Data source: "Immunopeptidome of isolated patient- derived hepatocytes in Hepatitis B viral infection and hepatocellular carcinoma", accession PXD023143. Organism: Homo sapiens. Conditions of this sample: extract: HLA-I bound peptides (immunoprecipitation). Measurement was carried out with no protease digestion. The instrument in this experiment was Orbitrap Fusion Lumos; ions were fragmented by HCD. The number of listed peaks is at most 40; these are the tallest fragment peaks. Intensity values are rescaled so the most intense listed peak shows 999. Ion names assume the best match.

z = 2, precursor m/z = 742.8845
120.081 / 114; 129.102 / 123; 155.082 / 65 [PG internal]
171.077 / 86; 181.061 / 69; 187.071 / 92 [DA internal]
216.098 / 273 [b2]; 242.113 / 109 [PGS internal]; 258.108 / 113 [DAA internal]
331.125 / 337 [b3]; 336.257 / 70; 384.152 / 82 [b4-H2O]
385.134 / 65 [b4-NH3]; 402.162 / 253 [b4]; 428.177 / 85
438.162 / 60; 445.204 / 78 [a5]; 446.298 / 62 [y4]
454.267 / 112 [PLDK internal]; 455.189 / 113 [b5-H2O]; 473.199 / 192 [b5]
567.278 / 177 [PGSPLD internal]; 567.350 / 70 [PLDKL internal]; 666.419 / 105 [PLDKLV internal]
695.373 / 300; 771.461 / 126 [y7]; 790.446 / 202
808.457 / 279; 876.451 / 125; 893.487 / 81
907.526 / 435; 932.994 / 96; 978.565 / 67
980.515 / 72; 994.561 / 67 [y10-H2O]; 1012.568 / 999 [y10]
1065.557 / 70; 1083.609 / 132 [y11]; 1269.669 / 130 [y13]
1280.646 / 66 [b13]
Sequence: SQDAAPGSPLDKLVS [confident]
Modified residues: none
Elemental formula: C63H105N17O24
Calculated monoisotopic mass: 1483.7518 Da
Mass error: +1.8 ppm
Cleavages seen: 7 of 14
Residues the ladder does not order: S1-Q2, P6-S8, P9-D11, K12-L13, V14-S15